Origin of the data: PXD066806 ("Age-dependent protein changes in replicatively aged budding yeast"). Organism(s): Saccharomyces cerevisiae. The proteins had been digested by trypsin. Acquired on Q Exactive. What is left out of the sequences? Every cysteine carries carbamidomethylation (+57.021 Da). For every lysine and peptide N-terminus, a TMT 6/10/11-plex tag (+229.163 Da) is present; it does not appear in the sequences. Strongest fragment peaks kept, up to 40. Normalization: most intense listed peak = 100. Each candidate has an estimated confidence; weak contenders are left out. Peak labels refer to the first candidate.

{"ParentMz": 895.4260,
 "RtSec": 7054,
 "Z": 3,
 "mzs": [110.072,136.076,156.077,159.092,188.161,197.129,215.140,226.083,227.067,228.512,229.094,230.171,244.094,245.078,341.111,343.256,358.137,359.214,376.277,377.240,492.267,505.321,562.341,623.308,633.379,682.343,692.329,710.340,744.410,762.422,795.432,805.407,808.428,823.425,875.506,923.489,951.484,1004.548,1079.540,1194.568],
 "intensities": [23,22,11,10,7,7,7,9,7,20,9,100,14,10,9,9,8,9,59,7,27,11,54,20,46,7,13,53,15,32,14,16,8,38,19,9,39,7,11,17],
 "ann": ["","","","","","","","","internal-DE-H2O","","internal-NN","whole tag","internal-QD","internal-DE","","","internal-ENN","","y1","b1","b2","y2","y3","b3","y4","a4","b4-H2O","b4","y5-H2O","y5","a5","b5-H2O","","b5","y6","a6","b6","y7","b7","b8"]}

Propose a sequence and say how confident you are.
FDMSLQQDEENNELEAGEK (99%)

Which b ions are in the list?
b1, b2, b3, b4, b5, b6, b7 and b8.

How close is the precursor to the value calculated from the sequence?
Calc. m/z 895.4302, error -4.7 ppm.

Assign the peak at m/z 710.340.
At m/z 710.340: b4, corresponding to the first 4 residues (FDMS), charge 1+.

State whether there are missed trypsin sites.
There are none.